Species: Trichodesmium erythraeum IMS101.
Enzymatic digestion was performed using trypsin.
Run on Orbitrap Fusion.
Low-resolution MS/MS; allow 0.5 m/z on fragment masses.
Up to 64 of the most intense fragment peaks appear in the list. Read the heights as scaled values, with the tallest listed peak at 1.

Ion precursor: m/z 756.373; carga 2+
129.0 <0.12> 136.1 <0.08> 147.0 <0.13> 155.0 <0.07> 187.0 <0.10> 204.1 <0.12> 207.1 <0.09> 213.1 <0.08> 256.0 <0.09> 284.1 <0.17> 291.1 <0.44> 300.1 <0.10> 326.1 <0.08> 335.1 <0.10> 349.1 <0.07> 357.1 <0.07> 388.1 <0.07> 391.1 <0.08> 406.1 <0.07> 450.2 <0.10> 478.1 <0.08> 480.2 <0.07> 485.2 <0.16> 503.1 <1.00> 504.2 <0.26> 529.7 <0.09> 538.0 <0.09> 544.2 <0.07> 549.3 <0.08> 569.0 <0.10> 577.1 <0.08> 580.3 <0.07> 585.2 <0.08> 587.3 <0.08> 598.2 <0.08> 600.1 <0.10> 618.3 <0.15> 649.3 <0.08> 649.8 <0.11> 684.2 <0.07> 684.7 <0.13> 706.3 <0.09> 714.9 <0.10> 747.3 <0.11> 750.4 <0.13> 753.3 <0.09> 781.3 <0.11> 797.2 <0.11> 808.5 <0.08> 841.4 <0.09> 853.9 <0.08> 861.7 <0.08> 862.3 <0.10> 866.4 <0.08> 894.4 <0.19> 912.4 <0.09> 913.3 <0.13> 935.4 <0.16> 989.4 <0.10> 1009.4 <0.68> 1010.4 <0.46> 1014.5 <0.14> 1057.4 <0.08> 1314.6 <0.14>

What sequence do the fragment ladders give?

At charge 2+, a precursor m/z of 756.373 gives a neutral mass of 1510.731 Da.

y series from the C-terminal end, starting value H2O + H+ (19.018):
y1 147.0: +128.0 = K/Q
y2 204.1: +57.1 = G
y3 291.1: +87.0 = S
y4 406.1: +115.0 = D
y5 503.1: +97.0 = P
y6 618.3: +115.2 = D
y? 935.4: +317.1 = possibly M + W (order not shown)
Remaining mass between the last y ion and MH+: 576.3 = an unassigned stretch

b ions: N-terminus first, starting mass one proton (1.007):
b? 349.1: +348.1 = an unassigned stretch
b? 478.1: +129.0 = E
b? 577.1: +99.0 = V
b? 781.3: +204.2 = possibly F + G, or G + M(+15.99) (order not shown)
b? 894.4: +113.1 = L/I
b? 1009.4: +115.0 = D

These singly charged ions give only part of the sequence: [348.1]EV[204.2]LDPDSG(K/Q). Any L could be I.

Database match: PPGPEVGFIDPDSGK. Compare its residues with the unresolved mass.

PPGP accounts for the 348.1 gap (calc. 348.180).
GF accounts for the 204.2 gap (calc. 204.090).
Peptide mass: 1510.730 Da (calculated).

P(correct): 0.99
Annotated peaks: 147.0 is y1 +K, 204.1 is y2 +G, 291.1 is y3 +S, 406.1 is y4 +D, 503.1 is y5 +P, 618.3 is y6 +D, 935.4 is y9 +GFI, 349.1 is b4, 478.1 is b5 +E, 577.1 is b6 +V, 781.3 is b8 +GF, 894.4 is b9 +I, 1009.4 is b10 +D, 129.0 is y1-H2O, 187.0 is y2-NH3, 388.1 is y4-H2O, 485.2 is y5-H2O, 357.1 is y7-H2O^2, 450.2 is a5, 549.3 is a6, 866.4 is a9, 747.3 is parent-H2O^2, 504.2 is y5 iso1, 1010.4 is b10 iso1